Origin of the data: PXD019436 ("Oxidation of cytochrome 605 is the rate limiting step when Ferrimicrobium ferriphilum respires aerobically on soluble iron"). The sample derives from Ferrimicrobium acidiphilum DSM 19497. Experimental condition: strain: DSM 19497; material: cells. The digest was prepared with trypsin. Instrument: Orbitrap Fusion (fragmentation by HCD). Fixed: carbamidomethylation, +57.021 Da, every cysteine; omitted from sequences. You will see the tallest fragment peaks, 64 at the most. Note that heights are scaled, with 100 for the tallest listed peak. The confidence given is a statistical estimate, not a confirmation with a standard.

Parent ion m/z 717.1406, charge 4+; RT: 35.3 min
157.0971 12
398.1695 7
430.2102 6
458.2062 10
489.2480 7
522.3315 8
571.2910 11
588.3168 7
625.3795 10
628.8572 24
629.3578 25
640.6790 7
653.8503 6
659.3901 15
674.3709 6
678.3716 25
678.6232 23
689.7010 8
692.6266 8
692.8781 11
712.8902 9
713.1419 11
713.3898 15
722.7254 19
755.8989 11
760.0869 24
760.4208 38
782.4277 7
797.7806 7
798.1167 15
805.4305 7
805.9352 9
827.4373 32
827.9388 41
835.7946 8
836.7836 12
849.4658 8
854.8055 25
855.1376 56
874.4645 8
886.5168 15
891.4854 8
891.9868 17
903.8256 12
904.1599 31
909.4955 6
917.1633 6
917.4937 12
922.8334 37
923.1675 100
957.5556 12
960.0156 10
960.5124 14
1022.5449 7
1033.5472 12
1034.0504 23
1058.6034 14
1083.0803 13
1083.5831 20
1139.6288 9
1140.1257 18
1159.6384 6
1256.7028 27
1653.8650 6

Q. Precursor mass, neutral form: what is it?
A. 2864.533 Da. Working: subtract the proton mass 1.00728 from the m/z, then multiply by 4.

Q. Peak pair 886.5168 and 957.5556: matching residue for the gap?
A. Spacing 71.0388 -> alanine (A), residue mass 71.0371.

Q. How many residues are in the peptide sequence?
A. 26 residues in total.

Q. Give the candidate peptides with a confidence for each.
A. VGFGNIIVFHKPANDPTTANIHYLVK, probability 0.99

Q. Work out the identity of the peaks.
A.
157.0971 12 b2
398.1695 7 internal PAND
430.2102 6 ?
458.2062 10 b5-NH3
489.2480 7 ?
522.3315 8 y4
571.2910 11 b6-NH3
588.3168 7 b6
625.3795 10 ?
628.8572 24 y11++
629.3578 25 y11++ isotope
640.6790 7 ?
653.8503 6 ?
659.3901 15 y5
674.3709 6 ?
678.3716 25 ?
678.6232 23 ?
689.7010 8 ?
692.6266 8 ?
692.8781 11 ?
712.8902 9 prec-NH3++++
713.1419 11 prec-NH3++++ isotope
713.3898 15 prec-NH3++++ 2nd isotope
722.7254 19 ?
755.8989 11 ?
760.0869 24 y20+++
760.4208 38 y20+++ isotope
782.4277 7 ?
797.7806 7 y21+++
798.1167 15 y21+++ isotope
805.4305 7 b15++
805.9352 9 b15++ isotope
827.4373 32 y15++
827.9388 41 y15++ isotope
835.7946 8 y22+++
836.7836 12 ?
849.4658 8 ?
854.8055 25 y23+++
855.1376 56 y23+++ isotope
874.4645 8 ?
886.5168 15 y7
891.4854 8 y16++
891.9868 17 y16++ isotope
903.8256 12 y24+++
904.1599 31 y24+++ isotope
909.4955 6 ?
917.1633 6 ?
917.4937 12 ?
922.8334 37 y25+++
923.1675 100 y25+++ isotope
957.5556 12 y8
960.0156 10 y17++
960.5124 14 y17++ isotope
1022.5449 7 ?
1033.5472 12 y18++
1034.0504 23 y18++ isotope
1058.6034 14 y9
1083.0803 13 y19++
1083.5831 20 y19++ isotope
1139.6288 9 y20++
1140.1257 18 y20++ isotope
1159.6384 6 ?
1256.7028 27 y11
1653.8650 6 y15

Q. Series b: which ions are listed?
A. b2, b6 and b15.

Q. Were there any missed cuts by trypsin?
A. No missed sites.

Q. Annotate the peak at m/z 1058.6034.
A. The m/z 1058.6034 peak is y9, meaning the last 9 residues (TANIHYLVK), charge 1+.

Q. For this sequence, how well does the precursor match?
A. The expected m/z is 717.1407, making the error -0.2 ppm.